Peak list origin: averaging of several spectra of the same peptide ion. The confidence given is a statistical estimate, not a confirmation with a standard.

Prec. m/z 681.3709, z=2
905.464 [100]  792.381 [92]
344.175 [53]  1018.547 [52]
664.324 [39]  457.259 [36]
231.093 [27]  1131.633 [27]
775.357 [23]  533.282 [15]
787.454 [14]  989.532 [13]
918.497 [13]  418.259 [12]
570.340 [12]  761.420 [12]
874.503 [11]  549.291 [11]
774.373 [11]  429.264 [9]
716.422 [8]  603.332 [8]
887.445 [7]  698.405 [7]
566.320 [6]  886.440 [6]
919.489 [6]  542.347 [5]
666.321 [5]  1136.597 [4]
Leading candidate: TELLIQMDGLTK (0.99)
Modifications: none
Formula: C59H104N14O20S
Explained intensity: 83%
Cleavages seen: 7 of 11
Residues the ladder does not order: T1-E2, G9-K12
Peaks accounted for: 905.46 -> y8 | 792.38 -> y7 | 344.18 -> b3 | 1018.55 -> y9 | 664.32 -> y6 | 457.26 -> b4 | 231.09 -> b2 | 1131.63 -> y10 | 775.36 -> y7-NH3 | 533.28 -> y5 | 418.26 -> y4 | 570.34 -> b5 | 774.37 -> y7-H2O | 429.26 -> a4 | 887.45 -> y8-H2O | 698.41 -> b6 | 566.32 -> y10^2 | 542.35 -> a5

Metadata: Sample: Zea mays. The fragments were produced by CID.